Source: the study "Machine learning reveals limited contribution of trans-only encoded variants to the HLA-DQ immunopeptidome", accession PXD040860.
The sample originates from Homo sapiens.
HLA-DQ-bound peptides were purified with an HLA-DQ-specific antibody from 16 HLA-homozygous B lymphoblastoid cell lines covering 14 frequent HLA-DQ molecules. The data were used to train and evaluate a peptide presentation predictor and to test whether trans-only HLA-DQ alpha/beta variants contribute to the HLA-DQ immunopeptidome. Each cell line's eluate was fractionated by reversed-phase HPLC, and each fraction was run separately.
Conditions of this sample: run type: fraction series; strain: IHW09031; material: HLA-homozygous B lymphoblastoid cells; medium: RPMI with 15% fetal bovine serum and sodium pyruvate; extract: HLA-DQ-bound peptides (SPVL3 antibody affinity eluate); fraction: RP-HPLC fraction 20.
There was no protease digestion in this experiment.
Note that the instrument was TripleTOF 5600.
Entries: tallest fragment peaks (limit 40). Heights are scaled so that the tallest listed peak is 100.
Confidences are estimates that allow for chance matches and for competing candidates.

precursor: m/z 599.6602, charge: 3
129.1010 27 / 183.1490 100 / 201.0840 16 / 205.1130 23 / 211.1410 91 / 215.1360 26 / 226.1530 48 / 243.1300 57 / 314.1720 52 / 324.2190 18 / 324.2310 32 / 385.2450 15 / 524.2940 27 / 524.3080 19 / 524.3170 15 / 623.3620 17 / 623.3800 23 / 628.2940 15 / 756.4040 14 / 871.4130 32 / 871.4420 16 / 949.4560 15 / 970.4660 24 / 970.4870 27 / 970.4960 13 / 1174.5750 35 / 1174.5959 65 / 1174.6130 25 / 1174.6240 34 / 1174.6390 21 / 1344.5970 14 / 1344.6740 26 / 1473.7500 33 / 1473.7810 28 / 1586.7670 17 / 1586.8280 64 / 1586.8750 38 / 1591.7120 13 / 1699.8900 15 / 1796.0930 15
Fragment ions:
205.11: y2 +SV
949.46: y9
1174.60: y11 +PK
1344.67: y13 +AV
1473.75: y14 +E
1586.83: y15 +L
1699.89: y16 +L
211.14: b2 +PL
324.23: b3 +L
524.31: b5 +EA
623.38: b6 +V
183.15: a2
201.08: internal EA
215.14: internal LE-CO
226.15: internal PK
243.13: internal LE
314.17: internal LEA
628.29: internal PKTGDE
Candidate: PLLEAVPKTGDEKDVSV (confident, 99%)
Mods: none
Elemental formula: C79H133N19O28
Monoisotopic mass: 1795.9567 Da
Precursor mass error: +1.1 ppm
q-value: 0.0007
From protein: Hsp90 co-chaperone Cdc37 (CDC37, Q16543)
Protein positions: 362-378
Measured neutral mass: 1795.959 Da
Order taken from the database: P7-K8, T9-V15, S16-V17